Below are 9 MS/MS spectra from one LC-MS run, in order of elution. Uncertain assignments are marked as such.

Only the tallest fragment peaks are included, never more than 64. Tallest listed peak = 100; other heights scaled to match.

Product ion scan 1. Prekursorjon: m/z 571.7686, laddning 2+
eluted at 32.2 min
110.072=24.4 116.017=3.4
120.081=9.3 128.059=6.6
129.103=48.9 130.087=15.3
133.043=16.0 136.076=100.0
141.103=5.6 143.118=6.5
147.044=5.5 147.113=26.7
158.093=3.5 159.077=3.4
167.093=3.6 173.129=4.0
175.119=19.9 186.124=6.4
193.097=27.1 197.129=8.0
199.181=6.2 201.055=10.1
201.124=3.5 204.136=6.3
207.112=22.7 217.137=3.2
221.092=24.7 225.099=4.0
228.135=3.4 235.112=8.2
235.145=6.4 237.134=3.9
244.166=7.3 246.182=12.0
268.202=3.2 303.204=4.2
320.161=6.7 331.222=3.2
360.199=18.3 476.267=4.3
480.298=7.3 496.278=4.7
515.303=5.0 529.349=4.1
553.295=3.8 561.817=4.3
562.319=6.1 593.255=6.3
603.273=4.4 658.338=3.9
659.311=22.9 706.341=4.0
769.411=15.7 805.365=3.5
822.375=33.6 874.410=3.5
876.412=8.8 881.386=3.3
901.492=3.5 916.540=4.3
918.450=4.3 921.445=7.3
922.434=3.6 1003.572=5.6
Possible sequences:
1. GYVYSPDGQR picked at isotope +1 [0.99]
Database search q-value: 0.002
Fragment ions: y1 at 175.119, y3 at 360.199, y6 at 659.311, y7 at 822.375, y8 at 921.445, b2 at 221.092, b3 at 320.161, y1-NH3 at 158.093, a2 at 193.097, Y immonium at 136.076

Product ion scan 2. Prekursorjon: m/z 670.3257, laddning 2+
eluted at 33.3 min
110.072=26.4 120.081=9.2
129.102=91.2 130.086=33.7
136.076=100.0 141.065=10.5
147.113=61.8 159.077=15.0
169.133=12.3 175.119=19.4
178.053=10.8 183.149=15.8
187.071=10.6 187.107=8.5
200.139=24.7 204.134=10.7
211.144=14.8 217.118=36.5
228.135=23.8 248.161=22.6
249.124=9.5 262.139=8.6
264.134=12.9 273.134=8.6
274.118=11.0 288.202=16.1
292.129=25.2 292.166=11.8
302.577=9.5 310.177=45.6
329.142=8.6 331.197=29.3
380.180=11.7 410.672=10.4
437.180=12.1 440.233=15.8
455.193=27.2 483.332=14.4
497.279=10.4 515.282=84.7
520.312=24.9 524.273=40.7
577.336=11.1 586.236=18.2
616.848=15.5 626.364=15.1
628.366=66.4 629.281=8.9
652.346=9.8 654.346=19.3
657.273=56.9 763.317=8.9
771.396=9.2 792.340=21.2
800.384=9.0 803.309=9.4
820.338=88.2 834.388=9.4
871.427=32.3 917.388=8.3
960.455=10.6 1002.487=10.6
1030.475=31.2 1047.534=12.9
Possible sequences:
1. [Carbamidomethyl]-HYNNAYPLYK [0.40]
2. H[Carbamidomethyl]YNNAYPLYK [0.20]
3. another sequence or form [0.40]
Positional isomers that this scan does not fully resolve.
Fragment ions for the leading candidate: y1 at 147.113, y2 at 310.177, y4 at 520.312, b4 at 586.236, b5 at 657.273, b5++ at 329.142, b6 at 820.338, b6++ at 410.672, b7 at 917.388, b8 at 1030.475, y1-H2O at 129.102, y1-NH3 at 130.086, y2-H2O at 292.166, b6-NH3 at 803.309, a5 at 629.281, a6 at 792.340, H immonium at 110.072, Y immonium at 136.076

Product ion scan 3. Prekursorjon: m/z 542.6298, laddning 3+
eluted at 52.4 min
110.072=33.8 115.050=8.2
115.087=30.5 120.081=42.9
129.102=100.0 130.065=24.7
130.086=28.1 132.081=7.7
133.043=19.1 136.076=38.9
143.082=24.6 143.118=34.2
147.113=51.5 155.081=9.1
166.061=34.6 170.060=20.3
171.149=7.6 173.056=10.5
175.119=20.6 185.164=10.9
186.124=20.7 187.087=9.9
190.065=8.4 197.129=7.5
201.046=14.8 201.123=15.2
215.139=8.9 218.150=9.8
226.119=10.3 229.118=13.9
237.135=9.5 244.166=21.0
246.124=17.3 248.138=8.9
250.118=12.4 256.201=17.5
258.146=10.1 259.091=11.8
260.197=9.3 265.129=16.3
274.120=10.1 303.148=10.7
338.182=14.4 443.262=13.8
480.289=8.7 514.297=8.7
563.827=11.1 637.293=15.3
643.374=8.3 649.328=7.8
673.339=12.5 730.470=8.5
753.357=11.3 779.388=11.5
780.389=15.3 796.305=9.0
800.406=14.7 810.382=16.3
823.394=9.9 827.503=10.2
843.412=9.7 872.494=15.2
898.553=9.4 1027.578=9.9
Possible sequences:
1. AAEEVVEAGKVPEVAK [0.90]
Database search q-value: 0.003
Source protein: Uncharacterized protein (GEV33_013945, A0A8J6L5X4)
Location: 265-280
Taxon: Tenebrio molitor
Cleavage: one end was not made by the enzyme
Fragment ions: y1 at 147.113, y2 at 218.150, y8 at 827.503, y10 at 1027.578, y10++ at 514.297, y11++ at 563.827, b2 at 143.082, y1-H2O at 129.102, y1-NH3 at 130.086, y2-NH3 at 201.123, a2 at 115.087

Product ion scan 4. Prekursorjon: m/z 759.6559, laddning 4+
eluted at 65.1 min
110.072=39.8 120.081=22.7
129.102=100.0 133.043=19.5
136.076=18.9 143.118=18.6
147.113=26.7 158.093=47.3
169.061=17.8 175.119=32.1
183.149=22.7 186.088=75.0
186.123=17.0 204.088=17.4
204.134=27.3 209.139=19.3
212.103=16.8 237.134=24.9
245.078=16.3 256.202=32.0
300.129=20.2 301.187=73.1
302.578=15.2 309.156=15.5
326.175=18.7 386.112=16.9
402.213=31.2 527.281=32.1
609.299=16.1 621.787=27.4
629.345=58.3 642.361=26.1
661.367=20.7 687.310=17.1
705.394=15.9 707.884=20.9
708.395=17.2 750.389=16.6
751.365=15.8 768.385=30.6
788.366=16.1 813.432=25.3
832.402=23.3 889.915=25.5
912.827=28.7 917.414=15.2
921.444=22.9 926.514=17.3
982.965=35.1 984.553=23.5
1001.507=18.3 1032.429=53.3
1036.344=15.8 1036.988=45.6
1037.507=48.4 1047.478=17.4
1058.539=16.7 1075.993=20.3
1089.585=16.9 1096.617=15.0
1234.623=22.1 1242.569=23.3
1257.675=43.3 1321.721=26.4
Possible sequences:
1. NANPPNPPHQPPPVKQPQAVIGNPNNIGK picked at isotope +1 [0.90]
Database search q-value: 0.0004
Source protein: 3-hydroxyisobutyrate dehydrogenase (GEV33_009687, A0A8J6HE63)
Location: 903-931
Taxon: Tenebrio molitor
Fragment ions: y1 at 147.113, y2 at 204.134, y6 at 642.361, y8 at 813.432, y9 at 926.514, y11 at 1096.617, y13 at 1321.721, y13++ at 661.367, y19++ at 984.553, b2 at 186.088, b3 at 300.129, y1-H2O at 129.102, y2-H2O at 186.123, b2-NH3 at 169.061, b7-H2O at 687.310, b9-H2O at 921.444, a2 at 158.093, internal NPP at 309.156, H immonium at 110.072

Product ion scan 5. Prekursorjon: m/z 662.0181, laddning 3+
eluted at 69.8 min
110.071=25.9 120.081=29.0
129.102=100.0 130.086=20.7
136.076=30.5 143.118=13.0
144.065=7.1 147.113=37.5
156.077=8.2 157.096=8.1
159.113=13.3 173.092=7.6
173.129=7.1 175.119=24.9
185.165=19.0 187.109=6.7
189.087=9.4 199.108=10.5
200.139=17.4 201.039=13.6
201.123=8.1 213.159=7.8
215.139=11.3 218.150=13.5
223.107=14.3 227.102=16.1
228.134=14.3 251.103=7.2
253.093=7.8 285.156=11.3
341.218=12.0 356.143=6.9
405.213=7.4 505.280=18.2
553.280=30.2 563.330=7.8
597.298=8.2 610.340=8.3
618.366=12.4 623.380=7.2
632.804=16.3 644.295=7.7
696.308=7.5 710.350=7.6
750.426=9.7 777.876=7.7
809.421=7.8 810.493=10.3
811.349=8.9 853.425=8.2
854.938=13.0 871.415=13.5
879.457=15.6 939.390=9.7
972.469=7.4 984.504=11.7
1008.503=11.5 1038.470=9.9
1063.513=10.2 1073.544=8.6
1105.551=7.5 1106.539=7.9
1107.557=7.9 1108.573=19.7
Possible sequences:
1. FKEISEHPE[Carbamidomethyl]TIDALVAK [0.15]
2. FKEISEHPETID[Carbamidomethyl]ALVAK [0.10]
3. FKEISEH[Carbamidomethyl]PETIDALVAK [0.10]
4. another sequence or form [0.65]
Positional isomers that this scan does not fully resolve.
Fragment ions for the leading candidate: y1 at 147.113, y2 at 218.150, y3++ at 159.113, y15++ at 854.938, b3 at 405.213, b13++ at 777.876, y1-H2O at 129.102, y1-NH3 at 130.086, y2-H2O at 200.139, y2-NH3 at 201.123, b7-H2O at 853.425, H immonium at 110.071, F immonium at 120.081

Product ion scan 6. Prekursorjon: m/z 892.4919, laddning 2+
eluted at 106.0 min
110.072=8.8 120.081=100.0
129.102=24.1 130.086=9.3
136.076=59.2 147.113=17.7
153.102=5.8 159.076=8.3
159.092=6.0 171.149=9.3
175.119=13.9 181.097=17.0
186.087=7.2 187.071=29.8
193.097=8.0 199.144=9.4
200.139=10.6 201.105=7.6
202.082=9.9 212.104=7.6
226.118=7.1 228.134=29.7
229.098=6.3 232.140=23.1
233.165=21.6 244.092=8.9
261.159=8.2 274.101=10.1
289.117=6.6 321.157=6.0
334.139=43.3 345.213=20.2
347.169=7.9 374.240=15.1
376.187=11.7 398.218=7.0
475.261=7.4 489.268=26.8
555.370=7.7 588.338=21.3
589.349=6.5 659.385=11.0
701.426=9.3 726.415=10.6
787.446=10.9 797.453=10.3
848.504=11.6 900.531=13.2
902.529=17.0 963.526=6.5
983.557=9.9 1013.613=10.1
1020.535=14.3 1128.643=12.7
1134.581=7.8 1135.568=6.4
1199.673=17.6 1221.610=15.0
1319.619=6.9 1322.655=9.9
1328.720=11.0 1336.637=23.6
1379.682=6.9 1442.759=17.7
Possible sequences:
1. GGIINEADLLQALKDGR picked at isotope +1 [0.99]
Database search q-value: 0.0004
Source protein: D-3-phosphoglycerate dehydrogenase (GEV33_004922, A0A8J6LD10)
Location: 203-219
Taxon: Tenebrio molitor
Fragment ions: y1 at 175.119, y2 at 232.140, y3 at 347.169, y4 at 475.261, y5 at 588.338, y6 at 659.385, y7 at 787.446, y8 at 900.531, y9 at 1013.613, y10 at 1128.643, y11 at 1199.673, y12 at 1328.720, y13 at 1442.759, b3 at 228.134, a3 at 200.139

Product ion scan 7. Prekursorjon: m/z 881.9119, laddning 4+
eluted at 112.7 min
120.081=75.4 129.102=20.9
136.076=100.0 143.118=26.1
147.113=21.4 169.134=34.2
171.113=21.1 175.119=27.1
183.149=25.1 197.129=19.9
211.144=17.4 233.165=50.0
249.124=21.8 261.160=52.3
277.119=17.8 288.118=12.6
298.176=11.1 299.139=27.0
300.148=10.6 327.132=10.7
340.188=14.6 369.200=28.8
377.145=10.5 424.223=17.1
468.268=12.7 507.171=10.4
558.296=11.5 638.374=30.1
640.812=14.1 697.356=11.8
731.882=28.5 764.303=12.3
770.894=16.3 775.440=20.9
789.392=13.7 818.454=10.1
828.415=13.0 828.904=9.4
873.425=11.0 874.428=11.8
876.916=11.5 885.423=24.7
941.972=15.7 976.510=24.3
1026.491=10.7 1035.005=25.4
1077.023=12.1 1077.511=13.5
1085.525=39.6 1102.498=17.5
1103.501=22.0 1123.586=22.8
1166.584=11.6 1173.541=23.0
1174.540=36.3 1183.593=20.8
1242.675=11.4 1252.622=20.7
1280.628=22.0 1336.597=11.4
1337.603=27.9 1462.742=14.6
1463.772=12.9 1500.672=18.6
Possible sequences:
1. FEDDSVAYSGSPVTGEINDFINNNYHGLVGHR picked at isotope +1 [0.99]
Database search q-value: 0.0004
Source protein: Xaa-Pro dipeptidase (GEV33_007111, A0A8J6HBC0)
Location: 211-242
Taxon: Tenebrio molitor
Fragment ions: y1 at 175.119, y3 at 369.200, y4 at 468.268, y6 at 638.374, y7 at 775.440, y10 at 1166.584, y11 at 1280.628, y11++ at 640.812, y12++ at 697.356, y13++ at 770.894, y14++ at 828.415, y15++ at 885.423, y16++ at 941.972, y18++ at 1035.005, y19++ at 1085.525, y21++ at 1183.593, y21+++ at 789.392, b2 at 277.119, b4 at 507.171, b7 at 764.303, y15-NH3++ at 876.916, y18-NH3++ at 1026.491, y19-NH3++ at 1077.023, a2 at 249.124, internal VA-CO at 143.118, internal PV-CO at 169.134, internal VA at 171.113, internal PV at 197.129, internal FI-CO at 233.165, internal FI at 261.160, internal TGE at 288.118, internal PVT at 298.176, internal NDF at 377.145, F immonium at 120.081, Y immonium at 136.076

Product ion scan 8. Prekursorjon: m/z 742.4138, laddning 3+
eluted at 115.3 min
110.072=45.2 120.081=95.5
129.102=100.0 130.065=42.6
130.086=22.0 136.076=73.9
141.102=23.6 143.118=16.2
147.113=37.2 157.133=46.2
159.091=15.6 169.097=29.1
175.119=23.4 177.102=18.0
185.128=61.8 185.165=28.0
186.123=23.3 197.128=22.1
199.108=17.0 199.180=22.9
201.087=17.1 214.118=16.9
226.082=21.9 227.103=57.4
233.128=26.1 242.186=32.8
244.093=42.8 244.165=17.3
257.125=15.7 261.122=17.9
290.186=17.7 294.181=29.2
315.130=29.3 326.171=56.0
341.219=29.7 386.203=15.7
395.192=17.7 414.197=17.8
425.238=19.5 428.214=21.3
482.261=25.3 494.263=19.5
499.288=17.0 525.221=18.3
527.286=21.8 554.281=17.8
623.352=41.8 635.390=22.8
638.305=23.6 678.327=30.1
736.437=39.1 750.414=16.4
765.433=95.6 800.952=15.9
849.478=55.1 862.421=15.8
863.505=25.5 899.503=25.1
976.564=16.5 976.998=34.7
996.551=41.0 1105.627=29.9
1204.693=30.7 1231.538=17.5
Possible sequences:
1. LAENVPAPEVVEIIDKNVFK picked at isotope +1 [0.99]
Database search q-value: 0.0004
Source protein: Adenylate kinase (Ak2, A0A8J6HLA2)
Location: 257-276
Taxon: Tenebrio molitor
Fragment ions: y1 at 147.113, y2 at 294.181, y3++ at 197.128, y5 at 635.390, y6 at 750.414, y7 at 863.505, y9 at 1105.627, y10 at 1204.693, y13++ at 765.433, y14++ at 800.952, y15++ at 849.478, b2 at 185.128, b4 at 428.214, b5 at 527.286, y1-H2O at 129.102, y1-NH3 at 130.086, a2 at 157.133, a5 at 499.288, internal AEN at 315.130, internal PEV at 326.171, internal PAPE at 395.192, internal AENV at 414.197, internal PEVV at 425.238, internal PAPEV at 494.263, internal PEVVE at 554.281, F immonium at 120.081

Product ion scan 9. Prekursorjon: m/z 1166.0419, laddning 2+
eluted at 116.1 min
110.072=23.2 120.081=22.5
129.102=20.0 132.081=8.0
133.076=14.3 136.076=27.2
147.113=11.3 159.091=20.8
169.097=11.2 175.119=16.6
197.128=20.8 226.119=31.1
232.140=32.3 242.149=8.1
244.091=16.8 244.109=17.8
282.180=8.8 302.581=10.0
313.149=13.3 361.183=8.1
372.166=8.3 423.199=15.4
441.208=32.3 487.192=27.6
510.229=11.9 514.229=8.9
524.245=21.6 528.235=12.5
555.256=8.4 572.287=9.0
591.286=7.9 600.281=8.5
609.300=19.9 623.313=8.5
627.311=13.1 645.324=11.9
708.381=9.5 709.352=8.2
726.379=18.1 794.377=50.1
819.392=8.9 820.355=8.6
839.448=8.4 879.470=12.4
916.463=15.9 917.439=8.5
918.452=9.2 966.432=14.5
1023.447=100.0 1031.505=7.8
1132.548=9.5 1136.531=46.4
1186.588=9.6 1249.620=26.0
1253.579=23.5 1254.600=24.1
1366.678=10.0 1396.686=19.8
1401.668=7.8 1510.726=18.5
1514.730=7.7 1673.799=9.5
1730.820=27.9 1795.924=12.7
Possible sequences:
1. GWQDIGYNFLIGGDGNVYEGR picked at isotope +1 [0.99]
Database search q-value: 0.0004
Source protein: Peptidoglycan-recognition protein (PGRP-SC2, E2RYF5)
Location: 79-99
Taxon: Tenebrio molitor
Fragment ions: y1 at 175.119, y2 at 232.140, y3 at 361.183, y4 at 524.245, y5 at 623.313, y7 at 794.377, y9 at 966.432, y10 at 1023.447, y11 at 1136.531, y12 at 1249.620, y13 at 1396.686, y14 at 1510.726, y15 at 1673.799, y16 at 1730.820, b2 at 244.109, b3 at 372.166, b4 at 487.192, b5 at 600.281, b7 at 820.355, internal QD at 244.091, F immonium at 120.081, Y immonium at 136.076, W immonium at 159.091

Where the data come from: Sample origin: Tenebrio molitor. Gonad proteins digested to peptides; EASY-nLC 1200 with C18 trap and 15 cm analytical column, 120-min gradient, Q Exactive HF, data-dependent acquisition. The sample: material: ovary; time: 1 days post-eclosion. The enzyme used for digestion was trypsin. Which instrument and fragmentation? Q Exactive HF and HCD.